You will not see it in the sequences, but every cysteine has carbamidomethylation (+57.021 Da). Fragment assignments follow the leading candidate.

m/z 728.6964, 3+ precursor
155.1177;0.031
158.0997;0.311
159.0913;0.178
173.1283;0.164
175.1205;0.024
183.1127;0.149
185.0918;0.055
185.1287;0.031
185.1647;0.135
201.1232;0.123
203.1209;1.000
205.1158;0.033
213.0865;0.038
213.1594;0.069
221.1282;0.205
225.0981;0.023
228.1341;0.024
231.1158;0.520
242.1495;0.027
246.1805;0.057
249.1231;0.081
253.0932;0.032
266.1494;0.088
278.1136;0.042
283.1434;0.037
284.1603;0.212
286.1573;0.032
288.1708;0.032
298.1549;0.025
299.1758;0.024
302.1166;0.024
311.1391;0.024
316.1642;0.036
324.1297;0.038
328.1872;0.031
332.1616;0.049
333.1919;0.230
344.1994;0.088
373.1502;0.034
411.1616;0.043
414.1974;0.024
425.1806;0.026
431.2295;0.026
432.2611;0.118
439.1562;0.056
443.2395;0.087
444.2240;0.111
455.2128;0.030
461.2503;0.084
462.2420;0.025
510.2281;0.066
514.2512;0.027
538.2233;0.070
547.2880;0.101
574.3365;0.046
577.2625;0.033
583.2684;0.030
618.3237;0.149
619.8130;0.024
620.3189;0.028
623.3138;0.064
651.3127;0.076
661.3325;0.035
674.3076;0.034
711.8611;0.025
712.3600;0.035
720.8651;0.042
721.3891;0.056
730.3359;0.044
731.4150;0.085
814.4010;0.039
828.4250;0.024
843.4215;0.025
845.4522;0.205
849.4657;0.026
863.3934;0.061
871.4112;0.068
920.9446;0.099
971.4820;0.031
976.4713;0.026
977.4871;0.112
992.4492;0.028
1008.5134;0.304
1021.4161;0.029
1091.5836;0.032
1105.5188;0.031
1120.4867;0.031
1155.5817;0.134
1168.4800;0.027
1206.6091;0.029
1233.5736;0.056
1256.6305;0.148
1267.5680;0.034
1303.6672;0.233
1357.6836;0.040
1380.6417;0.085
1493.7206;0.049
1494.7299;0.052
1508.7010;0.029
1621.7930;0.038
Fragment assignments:
159.0913,Imm-W
203.1209,a2
231.1158,b2
316.1642,y2-NH3
324.1297,internal ADH
328.1872,internal IVD
333.1919,y2
344.1994,b3
439.1562,internal DADH
443.2395,y3-H2O
444.2240,y3-NH3
455.2128,internal PDIE
461.2503,y3
574.3365,y4
583.2684,internal PDIEQ
711.8611,y11-H2O++
712.3600,y11-H2O++ M+1
720.8651,y11++
730.3359,internal PDIEQF
849.4657,y6
871.4112,y14++
920.9446,y15++
977.4871,y16++
1091.5836,y8
1206.6091,y9
1303.6672,y10
Candidate: MVIVDADHPDIEQFIQWK, 99%
Mods: none
Mass error: -2.2 ppm
Bonds covered: 11 of 17
Protein: Vitamin B12-dependent ribonucleotide reductase (nrdJ, Q5LRJ1)
Location: 272-289
Measured neutral mass: 2183.067 Da
Stretches of unproven order: M1-V2, D5-D7, I11-E12, Q13-F14, W17-K18
Probably co-isolated: VTTFYNLADWVK [z=2] - b2 201.1232, y2 246.1805, y3 432.2611, y4 547.2880, y5 618.3237, y7 845.4522, y8 1008.5134, y9 1155.5817, y10 1256.6305, y11 1357.6836

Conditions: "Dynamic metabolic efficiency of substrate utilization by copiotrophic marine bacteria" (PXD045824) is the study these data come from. Species in the dataset: Alteromonas macleodii and Ruegeria pomeroyi DSS-3. Conditions of this sample: strain: DSS-3; material: cells; medium: glucose + acetate. The digest was prepared with trypsin. What were the spectra measured on? Orbitrap Fusion.